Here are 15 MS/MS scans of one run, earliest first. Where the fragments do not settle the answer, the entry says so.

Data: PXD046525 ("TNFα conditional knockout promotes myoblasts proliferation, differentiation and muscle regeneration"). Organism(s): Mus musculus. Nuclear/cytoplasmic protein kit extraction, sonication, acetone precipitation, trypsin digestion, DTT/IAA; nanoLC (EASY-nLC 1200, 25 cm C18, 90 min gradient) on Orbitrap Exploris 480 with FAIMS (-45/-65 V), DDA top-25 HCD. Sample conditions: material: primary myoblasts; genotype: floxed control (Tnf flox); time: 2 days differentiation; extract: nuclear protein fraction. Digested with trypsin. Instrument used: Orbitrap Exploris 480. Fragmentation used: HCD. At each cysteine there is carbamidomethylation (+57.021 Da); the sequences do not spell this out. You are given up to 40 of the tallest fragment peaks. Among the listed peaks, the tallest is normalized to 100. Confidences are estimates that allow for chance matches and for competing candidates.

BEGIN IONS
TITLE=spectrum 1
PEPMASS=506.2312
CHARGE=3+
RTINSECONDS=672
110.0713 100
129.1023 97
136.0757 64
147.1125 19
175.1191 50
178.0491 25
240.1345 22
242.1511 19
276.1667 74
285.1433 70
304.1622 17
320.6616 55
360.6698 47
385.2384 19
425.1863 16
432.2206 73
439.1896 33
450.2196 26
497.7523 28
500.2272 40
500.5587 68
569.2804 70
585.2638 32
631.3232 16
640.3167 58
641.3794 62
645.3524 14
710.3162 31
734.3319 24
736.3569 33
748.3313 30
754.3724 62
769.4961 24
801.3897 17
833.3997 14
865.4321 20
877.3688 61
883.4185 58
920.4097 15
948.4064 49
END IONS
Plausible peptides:
- MTKEEEEAM(ox)KM(ox)K (prob. 0.70)
- something else (prob. 0.30)
Peak annotations:
129.10: y1-H2O
147.11: y1
285.14: y4++
320.66: y5++
439.19: b7++
500.23: prec-H2O+++
500.56: prec-NH3+++
569.28: y4
640.32: y5
748.33: b6
877.37: b7
920.41: a8
948.41: b8

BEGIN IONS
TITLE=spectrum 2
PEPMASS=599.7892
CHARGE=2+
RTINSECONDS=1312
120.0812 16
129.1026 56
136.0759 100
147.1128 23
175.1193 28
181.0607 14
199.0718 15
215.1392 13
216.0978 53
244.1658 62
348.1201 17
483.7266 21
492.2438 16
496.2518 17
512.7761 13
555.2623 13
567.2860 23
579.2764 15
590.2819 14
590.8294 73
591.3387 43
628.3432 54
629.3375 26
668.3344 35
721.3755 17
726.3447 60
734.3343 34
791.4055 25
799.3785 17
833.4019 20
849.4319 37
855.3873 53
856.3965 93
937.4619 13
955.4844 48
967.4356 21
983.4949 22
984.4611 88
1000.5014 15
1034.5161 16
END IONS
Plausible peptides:
- TNKEFMLCR (prob. 0.99)
Peak annotations:
120.08: imm F
175.12: y1
199.07: b2-NH3
216.10: b2
483.73: y7-NH3++
492.24: y7++
579.28: y4
726.34: y5
855.39: y6

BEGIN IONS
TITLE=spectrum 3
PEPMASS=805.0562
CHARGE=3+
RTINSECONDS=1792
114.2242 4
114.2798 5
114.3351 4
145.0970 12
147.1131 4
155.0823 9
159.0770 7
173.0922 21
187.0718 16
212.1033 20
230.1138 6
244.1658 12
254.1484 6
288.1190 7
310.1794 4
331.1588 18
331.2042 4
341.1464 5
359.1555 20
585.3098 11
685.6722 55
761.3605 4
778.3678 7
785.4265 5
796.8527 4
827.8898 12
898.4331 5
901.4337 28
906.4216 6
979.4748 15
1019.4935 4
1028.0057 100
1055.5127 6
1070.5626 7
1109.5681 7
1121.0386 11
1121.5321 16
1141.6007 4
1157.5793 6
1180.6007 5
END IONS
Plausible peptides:
- ATGEPGVFVCTHHSSEVTSVSPK (prob. 0.99)
Peak annotations:
145.10: a2
147.11: y1
155.08: b2-H2O
159.08: internal TG
173.09: b2
187.07: internal GE
212.10: b3-H2O
230.11: b3
244.17: y2
254.15: internal PGV
288.12: internal TGE
331.16: a4
331.20: y3
341.15: b4-H2O
359.16: b4
778.37: y14++
827.89: y15++
901.43: y16++
979.47: y18++
1019.49: y19-NH3++
1028.01: y19++
1121.04: y21++
1121.53: y21++ M+1
1157.58: y11

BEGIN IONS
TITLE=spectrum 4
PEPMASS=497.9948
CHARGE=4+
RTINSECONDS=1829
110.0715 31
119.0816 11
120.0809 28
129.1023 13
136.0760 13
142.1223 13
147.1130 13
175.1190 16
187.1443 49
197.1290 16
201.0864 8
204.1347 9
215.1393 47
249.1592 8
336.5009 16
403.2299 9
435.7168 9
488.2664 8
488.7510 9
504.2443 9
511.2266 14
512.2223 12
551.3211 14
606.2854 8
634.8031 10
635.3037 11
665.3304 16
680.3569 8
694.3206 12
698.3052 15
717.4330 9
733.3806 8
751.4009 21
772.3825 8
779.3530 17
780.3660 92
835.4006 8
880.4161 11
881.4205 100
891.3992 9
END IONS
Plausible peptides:
- (pyro)-QGADRPLGGFHGCIHEVR (prob. 0.90)
Peak annotations:
110.07: imm H
120.08: imm F
175.12: y1
336.50: y8+++
403.23: y3
435.72: y7++
504.24: y8++
511.23: b5
606.29: y10++
634.80: y11++
635.30: y11++ M+1
835.40: b9

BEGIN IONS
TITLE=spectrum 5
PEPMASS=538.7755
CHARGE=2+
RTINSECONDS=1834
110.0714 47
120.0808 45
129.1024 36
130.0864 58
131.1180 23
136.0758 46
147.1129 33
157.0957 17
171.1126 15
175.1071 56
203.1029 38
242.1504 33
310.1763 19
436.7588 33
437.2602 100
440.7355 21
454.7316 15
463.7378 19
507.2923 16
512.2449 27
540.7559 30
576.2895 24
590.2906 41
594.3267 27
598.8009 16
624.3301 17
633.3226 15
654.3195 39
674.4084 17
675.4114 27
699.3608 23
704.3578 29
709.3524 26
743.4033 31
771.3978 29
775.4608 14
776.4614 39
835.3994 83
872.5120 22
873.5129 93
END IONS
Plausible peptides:
- LQMALEESR (prob. 0.90)
Peak annotations:
242.15: b2
633.32: y5
704.36: y6
835.40: y7

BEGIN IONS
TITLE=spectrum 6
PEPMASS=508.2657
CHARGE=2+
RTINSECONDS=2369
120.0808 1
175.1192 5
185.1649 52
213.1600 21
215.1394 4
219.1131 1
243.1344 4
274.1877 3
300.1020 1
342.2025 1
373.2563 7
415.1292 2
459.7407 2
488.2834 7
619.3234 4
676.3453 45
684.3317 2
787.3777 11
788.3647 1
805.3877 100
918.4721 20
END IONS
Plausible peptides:
- FALPEEGPR (prob. 0.90)
Peak annotations:
120.08: imm F
175.12: y1
219.11: b2
684.33: y6

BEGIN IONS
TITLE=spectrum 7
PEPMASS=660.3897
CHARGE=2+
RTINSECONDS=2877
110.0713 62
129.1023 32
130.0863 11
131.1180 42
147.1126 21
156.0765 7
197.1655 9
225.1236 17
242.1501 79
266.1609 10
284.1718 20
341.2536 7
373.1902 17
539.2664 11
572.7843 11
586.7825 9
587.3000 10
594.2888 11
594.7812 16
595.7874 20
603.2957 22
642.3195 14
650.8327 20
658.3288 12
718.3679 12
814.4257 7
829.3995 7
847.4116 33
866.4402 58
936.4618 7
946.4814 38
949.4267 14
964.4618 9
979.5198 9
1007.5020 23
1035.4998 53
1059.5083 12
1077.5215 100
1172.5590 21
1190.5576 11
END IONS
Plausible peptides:
- KVIIPPSFAYGK (prob. 0.90)
Peak annotations:
129.10: y1-H2O
130.09: y1-NH3
147.11: y1
341.25: b3
866.44: y8
979.52: y9

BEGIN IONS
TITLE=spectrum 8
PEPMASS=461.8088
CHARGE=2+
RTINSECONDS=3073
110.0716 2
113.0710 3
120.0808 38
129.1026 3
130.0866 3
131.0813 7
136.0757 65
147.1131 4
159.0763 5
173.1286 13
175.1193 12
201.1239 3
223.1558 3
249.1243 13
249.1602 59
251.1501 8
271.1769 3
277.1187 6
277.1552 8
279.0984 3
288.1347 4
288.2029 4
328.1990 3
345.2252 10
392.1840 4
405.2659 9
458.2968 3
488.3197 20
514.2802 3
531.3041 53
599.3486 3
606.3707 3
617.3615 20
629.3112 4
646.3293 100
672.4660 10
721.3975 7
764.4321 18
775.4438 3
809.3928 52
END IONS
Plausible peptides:
- LHLLSVLK (prob. 0.90)
Peak annotations:
110.07: imm H
129.10: y1-H2O
130.09: y1-NH3
147.11: y1
223.16: a2
251.15: b2
405.27: y7++
672.47: y6
Further peaks fit a co-eluting peptide: LYDWGLR, 2+, precursor 461.74. Ions: y1 175.12, b2 277.16, y2 288.20, y3 345.23, b3 392.18, y4 531.30, y5 646.33, y6 809.39

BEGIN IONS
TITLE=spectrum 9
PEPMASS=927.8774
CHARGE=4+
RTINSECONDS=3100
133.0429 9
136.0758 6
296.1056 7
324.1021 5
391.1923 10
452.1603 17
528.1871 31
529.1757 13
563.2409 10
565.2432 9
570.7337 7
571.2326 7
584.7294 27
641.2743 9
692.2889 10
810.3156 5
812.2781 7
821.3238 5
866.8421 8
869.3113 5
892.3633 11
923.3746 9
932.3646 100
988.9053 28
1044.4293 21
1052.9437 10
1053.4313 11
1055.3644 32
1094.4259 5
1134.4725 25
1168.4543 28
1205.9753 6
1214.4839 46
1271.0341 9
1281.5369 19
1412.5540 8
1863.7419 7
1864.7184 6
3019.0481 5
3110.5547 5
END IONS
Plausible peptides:
- ACHCPDAGGELICYQLPGCHGNFSDAEEGDSER (prob. 0.99)
Peak annotations:
133.04: imm C(cam)
136.08: imm Y
296.11: internal CY-CO
324.10: internal CY
391.19: y3
452.16: internal CYQ
528.19: b10++
563.24: y5
565.24: internal ICYQ
584.73: b11++
641.27: b12++
692.29: y6
812.28: b7
821.32: y7
866.84: b15++
869.31: b8
892.36: y8
923.37: b16++
932.36: y17++
988.91: y18++
1044.43: y19-NH3++
1052.94: y19++
1055.36: b10
1094.43: y10
1134.47: y20++
1168.45: b11
1205.98: y21-NH3++
1214.48: y21++
1271.03: y22++
1281.54: b12
1412.55: y13
1863.74: y17

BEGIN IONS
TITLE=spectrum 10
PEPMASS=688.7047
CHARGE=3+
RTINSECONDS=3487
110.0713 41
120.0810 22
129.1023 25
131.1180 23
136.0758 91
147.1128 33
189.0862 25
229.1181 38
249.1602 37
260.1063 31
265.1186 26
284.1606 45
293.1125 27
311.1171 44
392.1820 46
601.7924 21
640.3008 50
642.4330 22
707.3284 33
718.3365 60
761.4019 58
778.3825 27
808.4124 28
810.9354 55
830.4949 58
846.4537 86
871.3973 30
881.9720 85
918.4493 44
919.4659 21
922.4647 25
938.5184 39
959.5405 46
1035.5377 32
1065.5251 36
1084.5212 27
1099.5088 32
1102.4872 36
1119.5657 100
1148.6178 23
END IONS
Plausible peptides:
- STLAAVTEERDQLLYQVK (prob. 0.90)
Peak annotations:
129.10: y1-H2O
136.08: imm Y
147.11: y1
189.09: b2
284.16: b3-H2O
761.40: y12++
810.94: y13++
846.45: y14++
881.97: y15++
938.52: y16++

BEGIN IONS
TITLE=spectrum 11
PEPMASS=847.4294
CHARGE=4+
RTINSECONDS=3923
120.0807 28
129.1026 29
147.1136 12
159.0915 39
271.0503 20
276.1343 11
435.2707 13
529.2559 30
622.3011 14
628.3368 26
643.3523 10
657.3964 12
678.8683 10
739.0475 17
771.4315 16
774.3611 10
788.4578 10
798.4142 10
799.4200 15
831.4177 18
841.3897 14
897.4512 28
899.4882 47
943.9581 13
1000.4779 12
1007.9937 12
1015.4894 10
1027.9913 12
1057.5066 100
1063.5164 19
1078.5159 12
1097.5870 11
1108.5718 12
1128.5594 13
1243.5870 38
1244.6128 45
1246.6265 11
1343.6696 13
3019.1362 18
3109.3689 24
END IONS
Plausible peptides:
- KLGTSGLNQPTFQQTDLSQVWPEANQHFSK (prob. 0.90)
Peak annotations:
120.08: imm F
129.10: y1-H2O
147.11: y1
159.09: imm W
276.13: internal FQ
529.26: y9++
622.30: y10++
657.40: b7
771.43: b8
831.42: y7
899.49: b9
943.96: y16++
1007.99: y17++
1057.51: y9
1063.52: y18-NH3++
1097.59: b11
1243.59: y10
1244.61: y21++

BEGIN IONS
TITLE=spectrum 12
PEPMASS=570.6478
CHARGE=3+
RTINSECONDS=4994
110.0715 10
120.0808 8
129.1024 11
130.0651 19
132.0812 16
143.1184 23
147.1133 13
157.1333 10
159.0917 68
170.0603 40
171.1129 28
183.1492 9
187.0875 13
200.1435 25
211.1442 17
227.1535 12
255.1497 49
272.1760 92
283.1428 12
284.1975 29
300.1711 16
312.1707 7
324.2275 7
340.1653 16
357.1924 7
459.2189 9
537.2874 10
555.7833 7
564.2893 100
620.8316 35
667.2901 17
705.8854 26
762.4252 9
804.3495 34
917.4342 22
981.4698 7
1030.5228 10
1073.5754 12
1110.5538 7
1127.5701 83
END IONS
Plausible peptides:
- WLGILPLLHTCMQK (prob. 0.99)
Peak annotations:
110.07: imm H
129.10: y1-H2O
143.12: internal LG-CO
147.11: y1
159.09: imm W
171.11: internal LG
183.15: internal LP-CO
211.14: internal LP
272.18: a2
284.20: internal LGI
300.17: b2
324.23: internal ILP
357.19: b3
459.22: y7++
564.29: y9++
620.83: y10++
667.29: y5
705.89: y12++
762.43: y13++
804.35: y6
917.43: y7
1030.52: y8
1110.55: y9-NH3
1127.57: y9

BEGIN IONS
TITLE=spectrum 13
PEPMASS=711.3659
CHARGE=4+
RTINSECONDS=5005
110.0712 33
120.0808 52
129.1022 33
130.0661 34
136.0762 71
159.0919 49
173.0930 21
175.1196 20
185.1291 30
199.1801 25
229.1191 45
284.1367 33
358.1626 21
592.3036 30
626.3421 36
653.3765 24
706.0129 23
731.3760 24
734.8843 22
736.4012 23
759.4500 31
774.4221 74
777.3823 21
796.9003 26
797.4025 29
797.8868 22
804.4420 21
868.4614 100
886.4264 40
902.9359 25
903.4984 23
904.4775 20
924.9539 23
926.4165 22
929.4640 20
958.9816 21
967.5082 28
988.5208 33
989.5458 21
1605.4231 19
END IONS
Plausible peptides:
- VEELKETVKEEFMPWVSQYLVMK (prob. 0.90)
Peak annotations:
120.08: imm F
129.10: y1-H2O
136.08: imm Y
159.09: imm W
229.12: b2
358.16: b3
653.38: y5
731.38: b12++
796.90: b13++
797.40: b13++ M+1
868.46: y7
929.46: b15-H2O++

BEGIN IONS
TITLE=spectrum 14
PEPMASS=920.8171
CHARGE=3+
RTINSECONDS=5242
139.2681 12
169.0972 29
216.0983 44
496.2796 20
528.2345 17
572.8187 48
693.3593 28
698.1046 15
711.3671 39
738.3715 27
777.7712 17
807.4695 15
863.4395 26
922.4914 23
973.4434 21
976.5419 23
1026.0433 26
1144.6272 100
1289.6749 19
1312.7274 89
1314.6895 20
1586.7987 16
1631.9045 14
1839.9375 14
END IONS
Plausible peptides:
- SQPSPTLPLPVGGGCPAPALTEEMLLK (prob. 0.90)
Peak annotations:
169.10: internal PA
216.10: b2
496.28: internal PSPTL
572.82: y10++
693.36: b7-H2O
711.37: b7
976.54: y8
1144.63: y10
1312.73: y12
1586.80: y15
1839.94: y18

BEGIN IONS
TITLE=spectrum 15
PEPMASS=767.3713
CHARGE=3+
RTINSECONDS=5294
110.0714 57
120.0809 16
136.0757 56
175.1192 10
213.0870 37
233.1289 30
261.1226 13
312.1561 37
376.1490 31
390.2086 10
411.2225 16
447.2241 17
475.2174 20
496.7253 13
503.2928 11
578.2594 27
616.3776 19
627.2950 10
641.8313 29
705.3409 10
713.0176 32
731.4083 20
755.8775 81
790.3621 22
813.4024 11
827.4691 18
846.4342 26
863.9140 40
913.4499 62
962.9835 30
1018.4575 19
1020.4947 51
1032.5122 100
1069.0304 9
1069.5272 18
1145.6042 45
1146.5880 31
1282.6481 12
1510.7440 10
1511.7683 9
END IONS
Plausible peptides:
- YPDVVTDPMHIWDDIITNR (prob. 0.99)
Peak annotations:
110.07: imm H
136.08: imm Y
175.12: y1
213.09: internal PD
233.13: a2
261.12: b2
312.16: internal PDV
376.15: b3
390.21: y3
411.22: internal PDVV
447.22: a4
475.22: b4
503.29: y4
578.26: b10++
616.38: y5
627.30: internal PDVVTD
641.83: y10++
713.02: y18+++
731.41: y6
755.88: y12++
790.36: b7
813.40: y13++
846.43: y7
863.91: y14++
913.45: y15++
962.98: y16++
1018.46: b9
1020.49: y17++
1032.51: y8
1069.03: y18++
1069.53: y18++ M+1
1145.60: y9
1282.65: y10
1510.74: y12